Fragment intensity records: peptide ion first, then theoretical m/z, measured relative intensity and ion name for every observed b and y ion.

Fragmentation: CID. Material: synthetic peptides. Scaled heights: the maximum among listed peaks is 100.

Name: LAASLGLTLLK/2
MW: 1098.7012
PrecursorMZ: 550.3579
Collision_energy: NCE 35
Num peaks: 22
185.128 16 b2+
256.166 7 b3+
260.197 9 y2+
294.210 1 y5++
343.198 11 b4+
373.281 11 y3+
379.263 1 y7++
456.282 35 b5+
458.297 11 y9++
474.329 17 y4+
493.816 3 y10++
513.303 8 b6+
587.413 11 y5+
626.387 6 b7+
644.434 100 y6+
727.435 4 b8+
757.518 20 y7+
840.519 5 b9+
844.550 24 y8+
915.587 55 y9+
953.603 7 b10+
986.624 5 y10+

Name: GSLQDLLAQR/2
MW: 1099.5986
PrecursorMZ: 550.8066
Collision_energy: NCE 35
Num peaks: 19
175.119 8 y1+
258.145 5 b3+
303.178 30 y2+
358.208 3 y6++
374.215 100 y3+
386.203 9 b4+
422.238 17 y7++
478.780 33 y8++
487.299 65 y4+
501.230 14 b5+
522.296 12 y9++
600.383 26 y5+
614.314 27 b6+
715.410 57 y6+
727.398 52 b7+
798.436 22 b8+
843.468 23 y7+
926.494 13 b9+
956.552 1 y8+

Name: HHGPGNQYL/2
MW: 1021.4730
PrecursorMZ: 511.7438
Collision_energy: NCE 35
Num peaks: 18
215.103 1 b4++
275.125 11 b2+
295.165 13 y2+
300.635 1 b6++
332.147 2 b3+
364.665 26 b7++
423.224 1 y3+
429.199 4 b4+
446.196 100 b8++
486.221 1 b5+
537.267 1 y4+
594.288 1 y5+
600.264 4 b6+
691.341 3 y6+
728.322 24 b7+
748.362 11 y7+
885.421 1 y8+
891.386 2 b8+

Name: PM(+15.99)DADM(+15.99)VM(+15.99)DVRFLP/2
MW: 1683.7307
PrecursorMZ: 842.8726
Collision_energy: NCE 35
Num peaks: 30
245.095 1 b2+
360.122 3 b3+
376.223 1 y3+
431.159 2 b4+
447.231 1 y7++
496.765 1 y8++
532.324 8 y4+
546.186 9 b5+
570.283 1 y9++
631.393 19 y5+
655.265 5 b11++
663.315 1 y11++
693.222 1 b6+
728.799 10 b12++
746.420 4 y6+
785.341 100 b13++
792.290 2 b7+
794.346 2 y13++
893.455 3 y7+
939.326 2 b8+
992.523 2 y8+
1054.353 14 b9+
1139.559 8 y9+
1153.421 3 b10+
1254.586 1 y10+
1309.522 1 b11+
1325.623 2 y11+
1440.650 2 y12+
1456.591 1 b12+
1569.675 1 b13+

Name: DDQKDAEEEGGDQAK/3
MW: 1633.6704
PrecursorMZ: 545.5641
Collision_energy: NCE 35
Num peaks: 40
218.150 4 y2+
231.061 4 b2+
231.121 4 y4++
244.111 1 b4++
288.143 2 y6++
337.143 2 b6++
346.208 3 y3+
352.664 6 y7++
359.120 13 b3+
401.664 9 b7++
417.185 9 y8++
461.235 6 y4+
466.186 24 b8++
481.707 4 y9++
487.215 4 b4+
517.225 16 y10++
518.257 29 y5+
530.707 50 b9++
559.218 10 b10++
575.278 100 y6+
587.728 4 b11++
602.242 3 b5+
638.786 28 y12++
645.242 4 b12++
673.279 8 b6+
702.815 14 y13++
704.321 31 y7+
709.271 4 b13++
744.790 10 b14++
760.329 2 y14++
802.321 19 b7+
833.364 9 y8+
931.364 11 b8+
962.406 1 y9+
1033.443 1 y10+
1060.406 1 b9+
1117.428 1 b10+
1174.449 1 b11+
1276.565 1 y12+
1289.476 1 b12+

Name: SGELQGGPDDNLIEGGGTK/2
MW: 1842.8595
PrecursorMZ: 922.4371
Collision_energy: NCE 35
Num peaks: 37
274.103 3 b3+
305.182 2 y3+
362.203 2 y4+
387.187 8 b4+
419.225 19 y5+
502.256 1 y10++
515.246 11 b5+
548.267 34 y6+
572.267 4 b6+
608.296 1 y12++
629.289 5 b7+
661.352 19 y7+
665.318 2 y14++
726.342 1 b8+
729.347 17 y15++
774.436 8 y8+
785.889 22 y16++
841.369 6 b9+
850.410 3 y17++
878.921 1 y18++
888.479 16 y9+
956.396 6 b10+
1003.505 13 y10+
1070.438 2 b11+
1118.532 2 y11+
1183.523 8 b12+
1215.585 48 y12+
1272.607 38 y13+
1296.607 13 b13+
1329.628 100 y14+
1425.649 10 b14+
1457.687 7 y15+
1482.671 2 b15+
1539.692 1 b16+
1570.771 1 y16+
1596.714 1 b17+
1697.761 2 b18+

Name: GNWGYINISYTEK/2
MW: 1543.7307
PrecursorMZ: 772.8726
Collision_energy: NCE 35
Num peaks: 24
276.155 1 y2+
358.151 8 b3+
377.203 16 y3+
415.172 7 b4+
484.258 1 y8++
540.266 37 y4+
578.236 27 b5+
594.301 1 y10++
627.298 78 y5+
687.340 100 y11++
691.320 16 b6+
740.383 23 y6+
744.362 5 y12++
805.363 4 b7+
854.425 82 y7+
918.447 22 b8+
967.509 86 y8+
1005.479 16 b9+
1130.573 29 y9+
1168.542 6 b10+
1187.594 53 y10+
1269.590 3 b11+
1373.674 4 y11+
1398.632 4 b12+

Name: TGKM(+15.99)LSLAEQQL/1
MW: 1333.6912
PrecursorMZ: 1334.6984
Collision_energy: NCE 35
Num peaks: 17
388.219 1 y3+
434.207 1 b4+
517.262 1 y4+
547.291 8 b5+
588.299 2 y5+
634.323 8 b6+
701.383 7 y6+
747.407 29 b7+
788.415 7 y7+
818.444 34 b8+
901.499 8 y8+
947.487 55 b9+
1048.534 8 y9+
1075.545 68 b10+
1176.629 18 y10+
1203.604 100 b11+
1233.651 3 y11+

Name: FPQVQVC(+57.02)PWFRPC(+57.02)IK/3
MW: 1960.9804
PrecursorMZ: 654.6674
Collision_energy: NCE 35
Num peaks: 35
245.128 6 b2+
259.144 1 y4++
260.197 2 y2+
337.194 1 y5++
373.187 8 b3+
410.729 2 y6++
420.228 1 y3+
472.255 12 b4+
503.768 2 y7++
517.280 5 y4+
552.295 28 y8++
600.314 28 b5+
632.310 53 y9++
673.381 4 y5+
681.844 46 y10++
699.382 9 b6+
723.361 3 b11++
745.873 91 y11++
795.408 95 y12++
820.450 5 y6+
851.903 13 b13++
859.413 100 b7+
859.437 100 y13++
907.963 5 y14++
908.445 22 b14++
956.466 1 b8+
1006.529 1 y7+
1103.582 11 y8+
1142.545 1 b9+
1263.613 3 y9+
1289.614 1 b10+
1362.681 1 y10+
1445.715 1 b11+
1490.740 1 y11+
1589.808 1 y12+

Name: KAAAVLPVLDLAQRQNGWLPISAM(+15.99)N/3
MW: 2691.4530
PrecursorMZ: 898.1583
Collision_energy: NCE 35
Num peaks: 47
271.176 1 b3+
280.096 1 y2+
326.213 1 b7++
342.214 1 b4+
351.133 2 y3+
432.289 1 b9++
438.165 3 y4+
441.282 2 b5+
546.345 1 b11++
551.249 1 y5+
554.366 2 b6+
645.893 3 b13++
648.302 27 y6+
651.419 1 b7+
701.848 5 y12++
723.943 8 b14++
750.487 3 b8+
761.386 10 y7+
787.972 7 b15++
801.396 4 y14++
844.994 8 b16++
863.571 6 b9+
873.505 12 b17++
915.452 2 y16++
947.466 3 y8+
966.544 19 b18++
971.994 2 y17++
978.598 3 b10+
1004.487 3 y9+
1021.528 4 y18++
1023.086 100 b19++
1070.054 4 y19++
1071.613 2 b20++
1091.682 2 b11+
1118.530 4 y10+
1126.596 3 y20++
1128.155 20 b21++
1171.671 4 b22++
1207.189 7 b23++
1211.649 2 y22++
1246.589 2 y11+
1280.707 7 b24++
1282.686 2 y24++
1290.778 1 b13+
1402.690 1 y12+
1530.748 1 y13+
1746.002 1 b17+

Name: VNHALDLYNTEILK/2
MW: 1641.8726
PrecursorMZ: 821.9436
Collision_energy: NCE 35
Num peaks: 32
260.197 5 y2+
351.178 28 b3+
373.281 8 y3+
382.208 1 b7++
422.215 25 b4+
440.742 1 y7++
463.740 1 b8++
502.324 7 y4+
520.762 2 b9++
535.299 29 b5+
554.798 1 y9++
571.285 2 b10++
603.371 9 y5+
611.340 1 y10++
635.807 4 b11++
650.326 30 b6+
717.414 33 y6+
748.891 2 b13++
763.410 37 b7+
880.477 53 y7+
926.473 19 b8+
993.562 55 y8+
1040.516 7 b9+
1108.589 91 y9+
1141.564 4 b10+
1221.672 100 y10+
1270.606 11 b11+
1292.710 60 y11+
1383.690 14 b12+
1429.769 6 y12+
1496.774 10 b13+
1543.812 1 y13+

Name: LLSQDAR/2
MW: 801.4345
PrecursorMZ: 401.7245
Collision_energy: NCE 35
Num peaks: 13
175.119 1 y1+
227.175 28 b2+
246.156 12 y2+
288.640 3 y5++
314.207 3 b3+
345.182 1 y6++
361.183 3 y3+
442.266 1 b4+
489.242 4 y4+
557.293 8 b5+
576.274 100 y5+
628.330 1 b6+
689.358 4 y6+

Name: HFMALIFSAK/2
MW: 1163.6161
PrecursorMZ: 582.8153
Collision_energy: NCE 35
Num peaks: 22
218.150 2 y2+
283.171 1 y5++
285.135 46 b2+
305.182 5 y3+
357.194 9 b6++
375.231 5 y7++
416.175 8 b3+
430.728 2 b7++
452.250 10 y4+
474.244 1 b8++
487.212 7 b4+
514.286 5 y9++
565.334 37 y5+
600.296 7 b5+
678.419 11 y6+
713.380 15 b6+
749.456 24 y7+
860.449 6 b7+
880.496 100 y8+
947.481 4 b8+
1018.518 11 b9+
1027.564 38 y9+

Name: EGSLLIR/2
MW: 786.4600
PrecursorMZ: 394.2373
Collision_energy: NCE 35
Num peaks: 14
175.119 47 y1+
187.071 1 b2+
257.689 1 y4++
274.103 1 b3+
288.203 100 y2+
301.205 4 y5++
329.716 1 y6++
387.187 1 b4+
401.287 42 y3+
500.271 1 b5+
514.371 3 y4+
601.403 2 y5+
613.356 1 b6+
658.425 1 y6+